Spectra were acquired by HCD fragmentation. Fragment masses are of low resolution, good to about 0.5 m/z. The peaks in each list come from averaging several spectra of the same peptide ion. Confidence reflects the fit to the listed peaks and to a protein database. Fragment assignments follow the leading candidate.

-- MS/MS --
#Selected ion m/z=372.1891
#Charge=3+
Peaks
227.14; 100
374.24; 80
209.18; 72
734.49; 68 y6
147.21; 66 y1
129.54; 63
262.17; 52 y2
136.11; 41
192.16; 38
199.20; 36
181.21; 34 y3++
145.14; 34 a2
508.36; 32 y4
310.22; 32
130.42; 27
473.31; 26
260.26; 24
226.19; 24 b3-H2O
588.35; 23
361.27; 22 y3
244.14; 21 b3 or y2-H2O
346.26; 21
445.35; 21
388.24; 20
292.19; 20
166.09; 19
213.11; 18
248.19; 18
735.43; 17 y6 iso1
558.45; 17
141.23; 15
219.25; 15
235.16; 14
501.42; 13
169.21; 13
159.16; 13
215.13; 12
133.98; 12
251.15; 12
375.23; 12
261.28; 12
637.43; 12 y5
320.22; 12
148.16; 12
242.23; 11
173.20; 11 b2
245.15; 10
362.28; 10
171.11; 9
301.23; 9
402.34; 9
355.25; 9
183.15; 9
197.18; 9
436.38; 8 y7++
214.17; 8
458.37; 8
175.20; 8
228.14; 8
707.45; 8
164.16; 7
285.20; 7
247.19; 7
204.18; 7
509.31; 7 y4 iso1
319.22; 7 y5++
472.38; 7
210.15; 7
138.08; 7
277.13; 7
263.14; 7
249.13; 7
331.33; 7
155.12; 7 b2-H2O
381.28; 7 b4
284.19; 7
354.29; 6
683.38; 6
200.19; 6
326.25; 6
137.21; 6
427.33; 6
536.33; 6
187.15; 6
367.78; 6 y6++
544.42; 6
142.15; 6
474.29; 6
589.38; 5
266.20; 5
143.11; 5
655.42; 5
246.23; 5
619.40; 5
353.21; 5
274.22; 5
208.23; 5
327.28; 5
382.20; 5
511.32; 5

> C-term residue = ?
Lysine [K].

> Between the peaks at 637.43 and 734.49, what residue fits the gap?
The distance between the peaks is 97.06, which fits the residue mass of proline (P), 97.05.

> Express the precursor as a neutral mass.
Evaluating 3 × (m/z − 1.00728) gives 1113.545 Da.

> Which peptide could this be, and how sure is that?
ATAHPEFVDK (99%)

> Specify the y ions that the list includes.
y1, y2, y3, y4, y5, y6 and y7.